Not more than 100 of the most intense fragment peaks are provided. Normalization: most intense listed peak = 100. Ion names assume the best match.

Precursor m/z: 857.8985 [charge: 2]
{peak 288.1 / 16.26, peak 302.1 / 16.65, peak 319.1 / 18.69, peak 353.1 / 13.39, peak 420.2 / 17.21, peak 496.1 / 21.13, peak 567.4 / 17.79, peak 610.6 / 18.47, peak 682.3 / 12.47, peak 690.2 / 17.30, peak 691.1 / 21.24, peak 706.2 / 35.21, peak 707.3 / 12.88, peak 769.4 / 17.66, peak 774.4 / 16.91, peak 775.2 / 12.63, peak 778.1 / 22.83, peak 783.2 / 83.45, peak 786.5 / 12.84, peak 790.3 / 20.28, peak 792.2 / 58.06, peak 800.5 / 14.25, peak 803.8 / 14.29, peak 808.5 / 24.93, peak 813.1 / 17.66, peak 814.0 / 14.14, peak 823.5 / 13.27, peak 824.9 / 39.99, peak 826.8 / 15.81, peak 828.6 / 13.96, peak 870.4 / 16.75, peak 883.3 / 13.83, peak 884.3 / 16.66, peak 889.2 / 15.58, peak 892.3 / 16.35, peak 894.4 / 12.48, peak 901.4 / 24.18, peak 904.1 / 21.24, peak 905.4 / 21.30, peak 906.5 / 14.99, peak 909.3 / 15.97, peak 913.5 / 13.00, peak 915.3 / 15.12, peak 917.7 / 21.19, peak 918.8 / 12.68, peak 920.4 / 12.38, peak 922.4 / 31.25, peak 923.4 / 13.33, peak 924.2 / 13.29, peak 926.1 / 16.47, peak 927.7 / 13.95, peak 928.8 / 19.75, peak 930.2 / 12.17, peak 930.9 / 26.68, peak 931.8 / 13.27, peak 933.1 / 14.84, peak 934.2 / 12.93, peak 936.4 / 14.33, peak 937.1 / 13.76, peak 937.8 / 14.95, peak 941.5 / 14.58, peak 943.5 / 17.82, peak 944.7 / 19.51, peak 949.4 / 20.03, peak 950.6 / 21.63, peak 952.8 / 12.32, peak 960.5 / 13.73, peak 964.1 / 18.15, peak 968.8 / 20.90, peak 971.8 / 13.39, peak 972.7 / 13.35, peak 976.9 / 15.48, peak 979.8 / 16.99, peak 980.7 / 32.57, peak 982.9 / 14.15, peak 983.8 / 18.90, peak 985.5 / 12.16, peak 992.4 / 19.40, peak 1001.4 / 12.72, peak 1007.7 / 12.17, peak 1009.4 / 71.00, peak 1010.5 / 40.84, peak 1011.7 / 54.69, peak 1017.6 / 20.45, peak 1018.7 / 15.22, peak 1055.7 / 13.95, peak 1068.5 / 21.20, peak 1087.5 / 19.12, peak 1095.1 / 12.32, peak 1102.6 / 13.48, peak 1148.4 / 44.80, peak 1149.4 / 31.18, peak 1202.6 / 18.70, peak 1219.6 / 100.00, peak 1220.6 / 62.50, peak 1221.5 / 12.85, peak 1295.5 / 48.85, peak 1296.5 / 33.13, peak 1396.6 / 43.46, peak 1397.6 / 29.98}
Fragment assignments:
319.1,y2
420.2,y3
808.5,y6
922.4,y7
1009.4,y8
1219.6,y10
800.5,y13 2+
496.1,b4
706.2,b6
1148.4,b10
1295.5,b11
1396.6,b12
302.1,y2-NH3
905.4,y7-NH3
992.4,y8-NH3
1202.6,y10-NH3
707.3,b6 isotope
906.5,y7-NH3 isotope
923.4,y7 isotope
1010.5,y8 isotope
1149.4,b10 isotope
1220.6,y10 isotope
1296.5,b11 isotope
1397.6,b12 isotope
Top candidate: DYGC(+57.02)PISNKIFTWN
Estimated confidence: firm, 99%
Modifications: carbamidomethylation on C4
Calculated mass: 1713.7821 Da
Error: +0.2 ppm
Intensity explained: 36%
Taxon: Schizosaccharomyces pombe
Precursor neutral mass: 1713.782 Da

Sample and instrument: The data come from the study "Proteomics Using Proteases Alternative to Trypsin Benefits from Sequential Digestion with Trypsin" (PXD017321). Derived from Schizosaccharomyces pombe OY26. Recorded for this sample: strain: oy26; material: whole cell lysate; extract: in-gel digest with AspN. The proteins were cleaved with Asp-N. Instrument: LTQ Orbitrap Elite; fragmentation: CID. The fragment scans are low resolution (about ±0.5 m/z).